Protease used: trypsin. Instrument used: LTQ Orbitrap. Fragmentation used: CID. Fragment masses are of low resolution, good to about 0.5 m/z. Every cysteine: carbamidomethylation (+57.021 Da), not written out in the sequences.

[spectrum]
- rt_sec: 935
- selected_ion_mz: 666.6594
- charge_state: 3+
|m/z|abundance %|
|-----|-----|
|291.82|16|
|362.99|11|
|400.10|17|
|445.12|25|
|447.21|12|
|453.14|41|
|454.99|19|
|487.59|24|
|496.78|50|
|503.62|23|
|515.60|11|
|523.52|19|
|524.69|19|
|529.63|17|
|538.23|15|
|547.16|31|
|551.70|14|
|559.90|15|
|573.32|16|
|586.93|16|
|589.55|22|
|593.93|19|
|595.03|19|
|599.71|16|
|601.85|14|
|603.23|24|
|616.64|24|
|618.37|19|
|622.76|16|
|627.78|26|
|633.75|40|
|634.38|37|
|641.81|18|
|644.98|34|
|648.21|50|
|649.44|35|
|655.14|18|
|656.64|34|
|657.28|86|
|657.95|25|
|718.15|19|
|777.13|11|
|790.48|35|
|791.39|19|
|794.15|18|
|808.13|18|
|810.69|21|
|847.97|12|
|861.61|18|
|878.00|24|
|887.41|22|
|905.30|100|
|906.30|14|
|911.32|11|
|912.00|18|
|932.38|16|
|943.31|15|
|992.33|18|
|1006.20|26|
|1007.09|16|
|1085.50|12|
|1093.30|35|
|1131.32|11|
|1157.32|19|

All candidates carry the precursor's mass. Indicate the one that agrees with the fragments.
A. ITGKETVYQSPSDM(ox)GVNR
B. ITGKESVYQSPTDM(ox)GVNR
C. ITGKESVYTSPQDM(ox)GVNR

It's B: ITGKESVYQSPTDM(ox)GVNR.

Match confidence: secure
Ion assignments:
  400.10 b4
  445.12 y4
  453.14 y8^2
  496.78 y9^2
  503.62 b9^2
  538.23 b10-H2O^2
  547.16 b10^2
  777.13 b14^2
  808.13 y7
  905.30 y8
  906.30 y8 13C
  992.33 y9
  1006.20 b9
  1007.09 b9 13C
  1093.30 b10